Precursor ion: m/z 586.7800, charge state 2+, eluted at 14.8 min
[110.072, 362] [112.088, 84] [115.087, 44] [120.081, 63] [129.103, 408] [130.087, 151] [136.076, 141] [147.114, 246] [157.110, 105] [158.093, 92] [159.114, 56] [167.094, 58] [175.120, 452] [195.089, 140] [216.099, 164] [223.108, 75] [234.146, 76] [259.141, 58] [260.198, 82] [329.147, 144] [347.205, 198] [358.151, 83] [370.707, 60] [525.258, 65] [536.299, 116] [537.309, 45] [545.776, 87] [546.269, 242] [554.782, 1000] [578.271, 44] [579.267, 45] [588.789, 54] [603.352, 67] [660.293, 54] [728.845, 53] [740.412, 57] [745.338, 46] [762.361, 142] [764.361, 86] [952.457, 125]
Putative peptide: RPFYM(+15.99)DATR (high)
Chemical formula: C51H77N15O15S
Share of listed intensity explained: 45%
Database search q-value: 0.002
Precursor neutral mass: 1171.545 Da
Fragment assignments: 112.088 -> Imm-R-NH3 | 120.081 -> Imm-F | 136.076 -> Imm-Y | 157.110 -> y1-H2O | 158.093 -> y1-NH3 | 175.120 -> y1 | 223.108 -> y4-NH3 2+ | 259.141 -> y2-NH3 | 347.205 -> y3 | 554.782 -> prec-CH4SO 2+ | 578.271 -> prec-NH3 2+ | 762.361 -> b6-CH4SO | 952.457 -> y8-CH4SO

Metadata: The peptides come from proteins digested with trypsin. Fragmentation used: HCD.